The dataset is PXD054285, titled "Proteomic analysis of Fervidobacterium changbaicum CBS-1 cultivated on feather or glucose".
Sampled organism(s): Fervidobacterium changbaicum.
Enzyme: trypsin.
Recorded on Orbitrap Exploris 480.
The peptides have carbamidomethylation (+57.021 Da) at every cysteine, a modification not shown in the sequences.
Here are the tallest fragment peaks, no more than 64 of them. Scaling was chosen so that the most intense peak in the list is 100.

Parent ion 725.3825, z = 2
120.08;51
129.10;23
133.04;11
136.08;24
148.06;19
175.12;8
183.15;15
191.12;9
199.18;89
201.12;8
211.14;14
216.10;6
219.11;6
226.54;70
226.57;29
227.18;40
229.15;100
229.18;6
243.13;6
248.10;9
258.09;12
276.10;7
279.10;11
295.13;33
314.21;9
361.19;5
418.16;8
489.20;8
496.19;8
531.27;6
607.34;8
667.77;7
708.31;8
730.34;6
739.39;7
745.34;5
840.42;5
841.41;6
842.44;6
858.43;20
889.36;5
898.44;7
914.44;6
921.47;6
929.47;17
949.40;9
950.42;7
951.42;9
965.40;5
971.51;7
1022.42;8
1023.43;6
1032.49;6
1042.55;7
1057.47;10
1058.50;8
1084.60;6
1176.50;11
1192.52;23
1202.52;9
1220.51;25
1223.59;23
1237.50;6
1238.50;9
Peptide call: IISSQDAQKLAFE (99%)
Formula: C64H104N16O22
Theoretical neutral mass: 1448.7511 Da
Precursor mass error: -0.5 ppm
Share of listed intensity explained: 32%
Bonds covered: 8 of 12
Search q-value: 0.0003
Protein match: Peptide ABC transporter substrate-binding protein (CBS1_06675, A0ABX5QSF3)
Position in protein: 254-266
Species: Fervidobacterium changbaicum
Termini: one end was not made by the enzyme
Stretches of unproven order: S4-Q5, D6-Q8
Fragment matches: 199.18 (a2), 120.08 (Imm-F), 227.18 (b2), 295.13 (y2), 1223.59 (y11), 148.06 (y1), 314.21 (b3), 607.34 (y5), 418.16 (internal SSQD), 971.51 (b9), 921.47 (y8), 1032.49 (y9-NH3), 1084.60 (b10)